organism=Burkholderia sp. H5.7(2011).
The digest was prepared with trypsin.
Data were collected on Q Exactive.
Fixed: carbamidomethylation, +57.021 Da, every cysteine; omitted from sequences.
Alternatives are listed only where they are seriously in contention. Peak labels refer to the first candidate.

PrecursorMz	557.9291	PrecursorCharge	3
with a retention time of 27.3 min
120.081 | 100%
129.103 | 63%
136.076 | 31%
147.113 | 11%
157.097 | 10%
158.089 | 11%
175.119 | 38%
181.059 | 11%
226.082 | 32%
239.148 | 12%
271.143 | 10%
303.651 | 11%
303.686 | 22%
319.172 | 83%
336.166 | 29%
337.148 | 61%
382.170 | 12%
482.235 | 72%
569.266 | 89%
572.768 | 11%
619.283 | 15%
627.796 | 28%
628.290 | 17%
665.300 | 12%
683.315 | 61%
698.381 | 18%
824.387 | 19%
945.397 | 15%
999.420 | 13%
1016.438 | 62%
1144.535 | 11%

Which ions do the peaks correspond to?
m/z 175.119: y1
m/z 319.172: y3
m/z 482.235: y4
m/z 569.266: y5
m/z 683.315: y6
m/z 945.397: y8
m/z 1016.438: y9
m/z 1144.535: y10
m/z 572.768: y10++
m/z 665.300: y6-H2O
m/z 999.420: y9-NH3
m/z 627.796: y11-H2O++
m/z 628.290: y11-NH3++
m/z 226.082: b2-H2O
m/z 382.170: b4-H2O
m/z 824.387: b8-H2O
m/z 129.103: GV-CO internal
m/z 157.097: GV internal
m/z 120.081: Imm-F
m/z 136.076: Imm-Y

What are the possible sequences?
ENGVQKADFNSYGSR [confident, 99%]

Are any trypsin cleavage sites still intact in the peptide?
It contains 1, located after K6.

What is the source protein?
Aconitate hydratase (acnA, A0A1B4PYV0, Burkholderia cepacia), residues 701 to 715 (shared; other genes: 4).

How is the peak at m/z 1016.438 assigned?
Peak at m/z 1016.438, assigned y9: the last 9 residues (ADFNSYGSR), charge 1+.

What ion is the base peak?
mz=120.081; ion=Imm-F; description=the immonium ion of phenylalanine